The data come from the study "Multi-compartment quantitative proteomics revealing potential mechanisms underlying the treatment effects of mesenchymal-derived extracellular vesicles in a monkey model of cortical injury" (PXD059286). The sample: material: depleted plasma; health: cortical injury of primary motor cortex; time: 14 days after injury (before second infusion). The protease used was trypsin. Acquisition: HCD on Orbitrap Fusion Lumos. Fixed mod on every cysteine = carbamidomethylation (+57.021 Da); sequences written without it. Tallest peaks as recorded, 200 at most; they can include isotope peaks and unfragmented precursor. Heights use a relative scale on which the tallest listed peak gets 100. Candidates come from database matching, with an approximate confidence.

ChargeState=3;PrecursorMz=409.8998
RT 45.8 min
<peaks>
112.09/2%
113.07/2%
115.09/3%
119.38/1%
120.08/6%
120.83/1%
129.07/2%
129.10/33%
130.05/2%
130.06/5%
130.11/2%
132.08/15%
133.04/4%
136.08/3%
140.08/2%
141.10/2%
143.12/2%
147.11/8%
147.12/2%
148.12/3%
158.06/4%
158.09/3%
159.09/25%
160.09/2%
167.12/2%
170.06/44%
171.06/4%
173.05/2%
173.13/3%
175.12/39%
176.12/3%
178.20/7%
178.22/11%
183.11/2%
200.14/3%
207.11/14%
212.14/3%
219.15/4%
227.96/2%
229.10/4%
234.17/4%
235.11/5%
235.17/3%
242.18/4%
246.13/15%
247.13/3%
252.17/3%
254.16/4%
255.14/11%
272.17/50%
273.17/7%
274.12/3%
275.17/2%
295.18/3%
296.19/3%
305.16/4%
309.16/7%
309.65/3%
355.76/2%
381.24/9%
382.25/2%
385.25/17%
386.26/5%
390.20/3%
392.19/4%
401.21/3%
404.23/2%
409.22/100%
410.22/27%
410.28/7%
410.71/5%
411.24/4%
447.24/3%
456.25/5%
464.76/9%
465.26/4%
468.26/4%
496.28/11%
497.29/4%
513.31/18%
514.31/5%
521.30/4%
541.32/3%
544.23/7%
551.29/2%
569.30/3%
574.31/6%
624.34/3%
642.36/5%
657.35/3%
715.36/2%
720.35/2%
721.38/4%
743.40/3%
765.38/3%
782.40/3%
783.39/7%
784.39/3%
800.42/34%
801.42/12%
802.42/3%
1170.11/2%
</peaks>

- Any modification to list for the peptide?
  No modifications to list.

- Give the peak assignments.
  112.09 [imm. R-NH3], 158.09 [y1-NH3+], 159.09 [imm. W], 160.09 [imm. W isotope], 175.12 [y1+], 176.12 [y1+ isotope], 242.18 [LK internal], 254.16 [y2-H2O+], 255.14 [y2-NH3+], 272.17 [y2+], 273.17 [y2+ isotope], 385.25 [y3+], 386.26 [y3+ isotope], 456.25 [y8-NH3++], 464.76 [y8++], 465.26 [y8++ isotope], 468.26 [b4-NH3+], 496.28 [y4-NH3+], 497.29 [y4-NH3+ isotope], 513.31 [y4+], 514.31 [y4+ isotope], 521.30 [y9++], 569.30 [b5-NH3+], 624.34 [y5-H2O+], 642.36 [y5+], 743.40 [y6+], 782.40 [y7-H2O+], 783.39 [y7-NH3+], 800.42 [y7+], 801.42 [y7+ isotope], 802.42 [y7+ 2nd isotope]

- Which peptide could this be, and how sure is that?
  WLKGTEQLPR, 0.99